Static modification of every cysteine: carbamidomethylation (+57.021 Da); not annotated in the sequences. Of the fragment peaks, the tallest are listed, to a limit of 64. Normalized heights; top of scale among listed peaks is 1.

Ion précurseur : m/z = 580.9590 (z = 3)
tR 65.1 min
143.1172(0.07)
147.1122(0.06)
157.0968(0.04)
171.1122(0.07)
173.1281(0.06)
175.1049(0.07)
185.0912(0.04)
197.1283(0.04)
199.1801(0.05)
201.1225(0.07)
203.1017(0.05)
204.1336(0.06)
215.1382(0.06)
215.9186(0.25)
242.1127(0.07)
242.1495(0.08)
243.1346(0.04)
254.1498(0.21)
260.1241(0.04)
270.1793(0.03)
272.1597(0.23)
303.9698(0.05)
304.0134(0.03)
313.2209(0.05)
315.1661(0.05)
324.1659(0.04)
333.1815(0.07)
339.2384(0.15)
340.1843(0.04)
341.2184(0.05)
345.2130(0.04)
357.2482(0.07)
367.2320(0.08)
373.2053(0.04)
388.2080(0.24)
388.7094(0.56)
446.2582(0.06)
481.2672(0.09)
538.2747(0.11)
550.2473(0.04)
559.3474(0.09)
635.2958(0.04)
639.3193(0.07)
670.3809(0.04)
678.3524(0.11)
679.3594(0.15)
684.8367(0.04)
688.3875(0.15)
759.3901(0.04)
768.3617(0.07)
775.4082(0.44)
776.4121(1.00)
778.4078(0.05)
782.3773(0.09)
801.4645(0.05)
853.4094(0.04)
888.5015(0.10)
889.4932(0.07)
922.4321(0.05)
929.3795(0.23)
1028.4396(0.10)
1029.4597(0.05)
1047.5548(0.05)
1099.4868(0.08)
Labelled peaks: no ion series assigned
Best candidate: unidentified
Precursor neutral mass: 1739.855 Da

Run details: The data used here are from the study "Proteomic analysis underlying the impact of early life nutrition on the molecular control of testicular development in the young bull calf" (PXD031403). Species of origin: Bos taurus. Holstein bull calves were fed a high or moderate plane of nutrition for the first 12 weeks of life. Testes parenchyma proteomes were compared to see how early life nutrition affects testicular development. Recorded for this sample: material: testes parenchyma. Digestion of the proteins employed trypsin. These are HCD spectra acquired on Q Exactive.